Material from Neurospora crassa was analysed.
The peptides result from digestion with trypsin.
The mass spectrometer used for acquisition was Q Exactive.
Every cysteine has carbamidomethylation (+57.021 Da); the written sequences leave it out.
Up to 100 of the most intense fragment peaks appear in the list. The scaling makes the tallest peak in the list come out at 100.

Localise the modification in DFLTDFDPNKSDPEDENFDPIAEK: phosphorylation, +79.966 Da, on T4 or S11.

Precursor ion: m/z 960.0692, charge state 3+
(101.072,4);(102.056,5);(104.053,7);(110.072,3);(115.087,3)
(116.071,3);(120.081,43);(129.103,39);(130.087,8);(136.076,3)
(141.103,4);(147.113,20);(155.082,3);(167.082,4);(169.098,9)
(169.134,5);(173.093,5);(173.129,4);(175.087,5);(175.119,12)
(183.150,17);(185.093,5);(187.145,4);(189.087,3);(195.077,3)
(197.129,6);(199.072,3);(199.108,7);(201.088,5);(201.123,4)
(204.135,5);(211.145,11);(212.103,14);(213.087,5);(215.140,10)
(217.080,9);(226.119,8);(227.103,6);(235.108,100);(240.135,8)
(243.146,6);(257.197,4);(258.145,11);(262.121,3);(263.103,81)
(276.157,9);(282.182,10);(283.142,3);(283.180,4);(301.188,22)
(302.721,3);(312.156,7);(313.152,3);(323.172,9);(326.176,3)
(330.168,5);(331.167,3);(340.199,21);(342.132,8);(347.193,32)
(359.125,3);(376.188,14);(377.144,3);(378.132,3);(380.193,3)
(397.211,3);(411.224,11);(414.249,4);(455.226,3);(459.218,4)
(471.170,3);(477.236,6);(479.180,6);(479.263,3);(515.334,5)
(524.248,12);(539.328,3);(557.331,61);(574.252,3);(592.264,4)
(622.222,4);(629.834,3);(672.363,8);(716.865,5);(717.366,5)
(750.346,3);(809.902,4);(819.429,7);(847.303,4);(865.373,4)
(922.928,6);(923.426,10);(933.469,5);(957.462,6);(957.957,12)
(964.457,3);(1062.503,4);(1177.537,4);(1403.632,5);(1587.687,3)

DFLTDFDPNKS[Phospho]DPEDENFDPIAEK, modified at S11. The ions b4 at 477.236 and b5 at 592.264 fit S11 and not T4.

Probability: 99%
Interpreted peaks:
  147.113 y1
  276.157 y2
  347.193 y3
  557.331 y5
  672.363 y6
  819.429 y7
  933.469 y8
  1062.503 y9
  1177.537 y10
  1403.632 y12
  263.103 b2
  376.188 b3
  477.236 b4
  592.264 b5
  129.103 y1-H2O
  130.087 y1-NH3
  258.145 y2-H2O
  330.168 y3-NH3
  1587.687 y14-H3PO4
  574.252 b5-H2O
  235.108 a2
  173.093 internal AE-CO
  183.150 internal PI-CO
  185.093 internal DP-CO
  187.145 internal LT-CO
  197.129 internal LT-H2O
  199.108 internal PE-CO
  201.088 internal AE
  211.145 internal PI
  212.103 internal PN
  213.087 internal DP
  215.140 internal LT
  227.103 internal PE
  243.146 internal NK
  262.121 internal NF
  282.182 internal PIA
  340.199 internal PNK
  342.132 internal DPE
  377.144 internal NFD
  378.132 internal DFD
  397.211 internal DPIA
  411.224 internal PIAE
  455.226 internal DPNK
  471.170 internal PEDE
  479.180 internal TDFD
  622.222 internal PNKS[Phospho]D
  102.056 E immonium
  120.081 F immonium